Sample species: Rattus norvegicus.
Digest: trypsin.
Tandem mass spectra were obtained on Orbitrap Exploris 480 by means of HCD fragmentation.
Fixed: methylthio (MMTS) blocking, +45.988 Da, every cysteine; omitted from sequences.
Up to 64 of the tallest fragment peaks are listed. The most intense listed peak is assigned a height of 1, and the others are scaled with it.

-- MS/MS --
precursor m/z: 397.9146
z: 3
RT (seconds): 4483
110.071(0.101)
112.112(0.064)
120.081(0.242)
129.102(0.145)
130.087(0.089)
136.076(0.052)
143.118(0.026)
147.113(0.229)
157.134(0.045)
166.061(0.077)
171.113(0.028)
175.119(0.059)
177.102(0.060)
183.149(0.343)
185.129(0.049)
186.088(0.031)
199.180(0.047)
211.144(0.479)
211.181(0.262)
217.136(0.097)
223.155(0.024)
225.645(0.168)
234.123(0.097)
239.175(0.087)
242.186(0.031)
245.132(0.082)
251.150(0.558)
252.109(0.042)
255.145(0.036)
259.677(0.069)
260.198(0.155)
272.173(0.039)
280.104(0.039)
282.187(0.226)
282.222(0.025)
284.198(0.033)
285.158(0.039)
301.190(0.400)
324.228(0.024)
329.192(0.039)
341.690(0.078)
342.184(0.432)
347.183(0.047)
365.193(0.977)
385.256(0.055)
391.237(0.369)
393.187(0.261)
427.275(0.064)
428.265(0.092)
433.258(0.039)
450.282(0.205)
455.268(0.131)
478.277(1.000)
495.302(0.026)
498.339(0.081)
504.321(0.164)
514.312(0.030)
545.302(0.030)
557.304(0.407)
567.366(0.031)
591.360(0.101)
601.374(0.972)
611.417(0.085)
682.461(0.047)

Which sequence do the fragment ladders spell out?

The precursor at m/z 397.9146 with charge 3+ has a neutral mass of 1190.722 Da.

y series | from C-terminus | start H2O + H+ (19.018):
y1 147.113: +128.095 = K
y2 260.198: +113.085 = L/I
y3 391.237: +131.039 = M
y4 504.321: +113.084 = L/I
y5 601.374: +97.053 = P
The whole peptide (MH+) lies 590.36 above the last y ion, matching unidentified residues

Take a proton (1.007) as the start and read the b series from the N-terminus:
b2 251.150: +250.143 = possibly H + L/I
b3 365.193: +114.043 = N
b4 478.277: +113.084 = L/I
b5 591.360: +113.083 = L/I

Reading, N- to C-terminus: (250.143 Da)NLLPLMLK (unresolved stretches are given as masses). Read L as L or I.

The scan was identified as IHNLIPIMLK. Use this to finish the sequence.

250.143 = IH (calculated 250.143)
Calculated mass 1190.721 Da; observed 1190.722 Da.

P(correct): 0.99
Assignments:
* 478.277 = b4
* 365.193 = b3
* 601.374 = y5
* 251.150 = b2
* 211.144 = int. IP
* 342.184 = int. PIM
* 301.190 = y5²⁺
* 391.237 = y3
* 183.149 = int. IP-CO
* 147.113 = y1
* 450.282 = a4
* 504.321 = y4
* 260.198 = y2
* 129.102 = y1-H2O
* 455.268 = int. IPIM
* 591.360 = b5
* 110.071 = imm H
* 217.136 = int. IM-CO
* 130.087 = y1-NH3
* 245.132 = int. IM
* 347.183 = b3-H2O
* 252.109 = int. HN
* 242.186 = y2-H2O
* 514.312 = b9-H2O²⁺
* 324.228 = int. LIP
* 223.155 = a2